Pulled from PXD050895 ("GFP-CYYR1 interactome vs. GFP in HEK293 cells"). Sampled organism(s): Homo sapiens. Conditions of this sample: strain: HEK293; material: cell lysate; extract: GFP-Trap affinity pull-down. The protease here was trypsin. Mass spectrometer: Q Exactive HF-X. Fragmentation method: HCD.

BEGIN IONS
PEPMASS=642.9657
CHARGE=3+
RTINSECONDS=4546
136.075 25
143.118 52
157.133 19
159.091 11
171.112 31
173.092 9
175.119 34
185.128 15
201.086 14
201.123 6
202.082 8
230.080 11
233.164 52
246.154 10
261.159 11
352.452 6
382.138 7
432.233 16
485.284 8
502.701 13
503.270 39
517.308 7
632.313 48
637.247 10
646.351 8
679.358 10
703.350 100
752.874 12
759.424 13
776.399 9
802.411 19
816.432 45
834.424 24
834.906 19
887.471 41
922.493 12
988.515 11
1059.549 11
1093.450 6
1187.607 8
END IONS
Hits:
1) AVC[+119.0041]MLSNTTAIAEAWAR (highly likely)
Calculated monoisotopic mass: 1925.8798 Da
Explained intensity: 65%
Bonds covered: 11 of 16
Fragment assignments: 143.118 (a2); 157.133 (int. AI-CO); 159.091 (Imm-W); 171.112 (b2); 173.092 (int. TA); 175.119 (y1); 185.128 (int. AI); 201.086 (int. AE); 201.123 (int. LS); 202.082 (int. SN); 246.154 (y2); 432.233 (y3); 503.270 (y4); 632.313 (y5); 637.247 (b5); 703.350 (y6); 816.432 (y7); 887.471 (y8); 988.515 (y9); 1093.450 (b10-H2O)